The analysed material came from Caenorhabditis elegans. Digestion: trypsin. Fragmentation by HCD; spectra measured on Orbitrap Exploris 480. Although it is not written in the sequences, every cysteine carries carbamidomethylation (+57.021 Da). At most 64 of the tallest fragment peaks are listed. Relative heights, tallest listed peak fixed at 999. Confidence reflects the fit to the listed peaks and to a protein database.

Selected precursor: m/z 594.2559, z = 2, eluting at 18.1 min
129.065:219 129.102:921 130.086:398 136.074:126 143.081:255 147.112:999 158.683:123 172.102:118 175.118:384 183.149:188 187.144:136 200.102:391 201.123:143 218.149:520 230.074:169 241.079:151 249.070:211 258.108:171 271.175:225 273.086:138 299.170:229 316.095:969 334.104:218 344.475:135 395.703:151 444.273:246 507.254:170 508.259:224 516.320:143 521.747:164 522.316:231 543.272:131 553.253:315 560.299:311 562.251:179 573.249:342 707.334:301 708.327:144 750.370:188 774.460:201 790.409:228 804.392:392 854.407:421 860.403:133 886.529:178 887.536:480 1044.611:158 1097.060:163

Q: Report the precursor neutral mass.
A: 1186.497 Da [(m/z − 1.00728) × 2].

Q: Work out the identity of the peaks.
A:
mz,ion
147.112,y1+
218.149,y2+
560.299,y5+
707.334,y6+
854.407,y7+
334.104,b3+
129.102,y1-H2O+
130.086,y1-NH3+
201.123,y2-NH3+
543.272,y5-NH3+
790.409,y7-CH4SO+
316.095,b3-H2O+
562.251,precursor-CH4SO++

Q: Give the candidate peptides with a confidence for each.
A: EGM[Oxidation]FM[Oxidation]ENVAK, probability 99%

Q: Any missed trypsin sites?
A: It has none.